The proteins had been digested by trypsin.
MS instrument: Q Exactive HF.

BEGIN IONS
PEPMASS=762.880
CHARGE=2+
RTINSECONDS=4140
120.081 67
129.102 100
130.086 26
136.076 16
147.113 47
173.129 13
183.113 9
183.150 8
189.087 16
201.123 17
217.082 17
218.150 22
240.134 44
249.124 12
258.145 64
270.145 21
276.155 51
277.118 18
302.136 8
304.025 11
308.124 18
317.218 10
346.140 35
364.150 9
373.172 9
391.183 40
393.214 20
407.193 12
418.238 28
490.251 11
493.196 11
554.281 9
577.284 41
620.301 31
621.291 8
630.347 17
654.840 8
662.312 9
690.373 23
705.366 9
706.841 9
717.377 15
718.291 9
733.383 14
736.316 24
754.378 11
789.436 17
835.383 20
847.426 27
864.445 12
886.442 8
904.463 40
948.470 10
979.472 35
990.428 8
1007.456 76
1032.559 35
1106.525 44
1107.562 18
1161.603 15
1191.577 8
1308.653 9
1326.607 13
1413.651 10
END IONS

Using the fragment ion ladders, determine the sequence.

The precursor at m/z 762.880, charge 2+, has a neutral mass of 1523.745 Da.

y series read C-terminus first; origin at water plus a proton (19.018):
y1 147.113: +128.095 = K
y2 276.155: +129.042 = E
y3 391.183: +115.028 = D
y4 490.251: +99.068 = V
y5 577.284: +87.033 = S
y6 690.373: +113.089 = L/I
y7 789.436: +99.063 = V
y8 904.463: +115.027 = D
y9 1032.559: +128.096 = K
y10 1161.603: +129.044 = E
Spacing between the final y ion and MH+: 363.15 = an unread stretch

b series, read from the N-terminus, beginning at a proton (1.007):
b2 217.082: +216.075 = a gap consistent with D + T, or E + S
b3 364.150: +147.068 = F
b4 493.196: +129.046 = E
b5 621.291: +128.095 = K
b6 736.316: +115.025 = D
b7 835.383: +99.067 = V
b8 948.470: +113.087 = L/I

These steps get as far as <216.075>FEKDVLSVDEK, leaving the gaps open. Read L as L or I.

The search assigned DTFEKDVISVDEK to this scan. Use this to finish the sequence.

The gap of 216.075 is DT, calculated 216.075.
The peptide's calculated mass is 1523.736 Da.

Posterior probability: 90%
Interpreted peaks: y1+ (147.113); y2+ (276.155); y3+ (391.183); y4+ (490.251); y5+ (577.284); y6+ (690.373); y7+ (789.436); y8+ (904.463); y9+ (1032.559); y10+ (1161.603); y11++ (654.840); y12++ (705.366); b2+ (217.082); b3+ (364.150); b4+ (493.196); b5+ (621.291); b6+ (736.316); b7+ (835.383); b8+ (948.470); y1-H2O+ (129.102); y1-NH3+ (130.086); y2-H2O+ (258.145); y3-H2O+ (373.172); b3-H2O+ (346.140); a2+ (189.087); internal TF (249.124); internal FE (277.118); internal SVD (302.136); imm F (120.081)
Looks chimeric with: ISGYVC[+57.0215]NLSDGSVR, charge 2, m/z 763.87; its peaks: b2+ (201.123); y4+ (418.238); y6+ (620.301); y7+ (733.383); y8+ (847.426); y9+ (1007.456); y10+ (1106.525); y12+ (1326.607); y13+ (1413.651)